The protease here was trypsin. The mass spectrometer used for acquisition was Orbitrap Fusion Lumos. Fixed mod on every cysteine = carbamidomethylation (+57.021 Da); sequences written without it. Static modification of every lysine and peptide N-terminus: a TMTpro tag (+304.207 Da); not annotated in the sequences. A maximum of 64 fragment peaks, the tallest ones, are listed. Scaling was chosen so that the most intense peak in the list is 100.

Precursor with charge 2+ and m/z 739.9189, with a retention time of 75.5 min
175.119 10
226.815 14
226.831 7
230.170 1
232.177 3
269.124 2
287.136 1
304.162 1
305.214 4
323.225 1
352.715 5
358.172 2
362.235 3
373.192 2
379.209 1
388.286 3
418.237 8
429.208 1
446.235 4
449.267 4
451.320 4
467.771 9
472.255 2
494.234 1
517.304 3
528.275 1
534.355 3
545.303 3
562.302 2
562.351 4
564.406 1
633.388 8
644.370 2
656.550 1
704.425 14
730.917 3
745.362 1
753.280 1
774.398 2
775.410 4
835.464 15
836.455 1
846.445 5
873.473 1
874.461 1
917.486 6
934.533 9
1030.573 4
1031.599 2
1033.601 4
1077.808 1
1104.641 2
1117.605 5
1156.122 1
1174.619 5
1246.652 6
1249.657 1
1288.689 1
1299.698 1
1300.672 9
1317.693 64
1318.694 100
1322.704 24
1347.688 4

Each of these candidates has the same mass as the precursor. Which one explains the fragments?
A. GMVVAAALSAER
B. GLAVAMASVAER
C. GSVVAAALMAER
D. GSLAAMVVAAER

Choice D (GSLAAMVVAAER).

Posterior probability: 99%
Fragment ions:
| m/z | ion |
|---|---|
| 175.119 | y(1) |
| 304.162 | y(2) |
| 446.235 | y(4) |
| 545.303 | y(5) |
| 644.370 | y(6) |
| 775.410 | y(7) |
| 846.445 | y(8) |
| 917.486 | y(9) |
| 1030.573 | y(10) |
| 1117.605 | y(11) |
| 362.235 | b(1) |
| 449.267 | b(2) |
| 562.351 | b(3) |
| 633.388 | b(4) |
| 704.425 | b(5) |
| 835.464 | b(6) |
| 934.533 | b(7) |
| 1033.601 | b(8) |
| 1104.641 | b(9) |
| 287.136 | y(2)-NH3 |
| 358.172 | y(3)-NH3 |
| 429.208 | y(4)-NH3 |
| 528.275 | y(5)-NH3 |
| 534.355 | a(3) |
| 730.917 | parent-H2O++ |
| 373.192 | internal AAMV |
| 305.214 | whole tag |